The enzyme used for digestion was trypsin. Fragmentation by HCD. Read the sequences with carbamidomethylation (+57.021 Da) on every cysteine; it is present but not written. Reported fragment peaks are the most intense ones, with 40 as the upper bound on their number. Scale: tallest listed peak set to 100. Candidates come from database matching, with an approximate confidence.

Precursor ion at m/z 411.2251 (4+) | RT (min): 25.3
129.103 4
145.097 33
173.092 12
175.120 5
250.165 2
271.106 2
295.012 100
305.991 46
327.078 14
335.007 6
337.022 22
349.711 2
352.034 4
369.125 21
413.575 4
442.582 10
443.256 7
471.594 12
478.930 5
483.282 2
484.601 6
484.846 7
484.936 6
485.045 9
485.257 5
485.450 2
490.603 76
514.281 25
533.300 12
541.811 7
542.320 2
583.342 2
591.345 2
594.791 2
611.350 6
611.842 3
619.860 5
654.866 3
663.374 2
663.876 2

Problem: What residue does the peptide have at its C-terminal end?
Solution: Residue: arginine (R).

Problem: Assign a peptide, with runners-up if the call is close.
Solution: TAGSSGVTAGRPRPTAR
Chance of being right: 99%

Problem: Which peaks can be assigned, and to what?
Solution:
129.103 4 none
145.097 33 a2
173.092 12 b2
175.120 5 y1
250.165 2 none
271.106 2 none
295.012 100 none
305.991 46 none
327.078 14 none
335.007 6 none
337.022 22 none
349.711 2 none
352.034 4 none
369.125 21 none
413.575 4 y12(3+)
442.582 10 y13(3+)
443.256 7 none
471.594 12 y14(3+)
478.930 5 none
483.282 2 none
484.601 6 none
484.846 7 none
484.936 6 none
485.045 9 none
485.257 5 none
485.450 2 none
490.603 76 y15(3+)
514.281 25 y16(3+)
533.300 12 y10-NH3(2+)
541.811 7 y10(2+)
542.320 2 none
583.342 2 none
591.345 2 y11(2+)
594.791 2 none
611.350 6 y12-NH3(2+)
611.842 3 none
619.860 5 y12(2+)
654.866 3 y13-NH3(2+)
663.374 2 y13(2+)
663.876 2 y13(2+) 13C

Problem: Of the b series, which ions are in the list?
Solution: b2.

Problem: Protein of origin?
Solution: Protein-lysine 6-oxidase (LOX, P28300), residues 106 to 122.

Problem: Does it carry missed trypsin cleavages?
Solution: The peptide contains none.

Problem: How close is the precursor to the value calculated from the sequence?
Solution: Referenced to the computed m/z of 411.2249, the error is +0.4 ppm.